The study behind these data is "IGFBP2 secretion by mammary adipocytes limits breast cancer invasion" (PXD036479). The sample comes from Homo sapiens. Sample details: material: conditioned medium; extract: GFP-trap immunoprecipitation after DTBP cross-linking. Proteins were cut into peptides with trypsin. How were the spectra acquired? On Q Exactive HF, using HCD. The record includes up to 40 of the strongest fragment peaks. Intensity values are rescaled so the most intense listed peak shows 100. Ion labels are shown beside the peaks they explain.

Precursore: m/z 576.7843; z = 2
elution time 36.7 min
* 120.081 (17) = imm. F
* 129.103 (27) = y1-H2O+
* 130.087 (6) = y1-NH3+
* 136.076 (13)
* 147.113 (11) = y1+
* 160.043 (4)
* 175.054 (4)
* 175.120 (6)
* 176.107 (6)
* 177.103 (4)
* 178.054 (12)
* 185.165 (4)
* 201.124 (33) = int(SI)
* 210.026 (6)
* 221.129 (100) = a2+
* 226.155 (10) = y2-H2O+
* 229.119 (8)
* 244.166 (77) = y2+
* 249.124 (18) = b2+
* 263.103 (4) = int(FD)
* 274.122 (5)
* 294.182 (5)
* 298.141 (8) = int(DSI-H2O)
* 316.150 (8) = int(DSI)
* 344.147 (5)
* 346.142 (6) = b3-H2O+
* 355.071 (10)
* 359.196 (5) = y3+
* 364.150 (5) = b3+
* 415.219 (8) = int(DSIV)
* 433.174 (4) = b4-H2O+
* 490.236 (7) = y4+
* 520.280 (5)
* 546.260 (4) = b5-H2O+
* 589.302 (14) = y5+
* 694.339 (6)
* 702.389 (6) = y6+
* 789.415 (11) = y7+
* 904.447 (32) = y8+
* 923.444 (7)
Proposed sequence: TFDSIVMDPK
Match probability: 99%
Modifications: none; Monoisotopic mass: 1151.5533 Da; Precursor error: +0.7 ppm; Share of listed intensity explained: 80%; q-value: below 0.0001; Organism: Homo sapiens; Order not shown by the fragments: T1-F2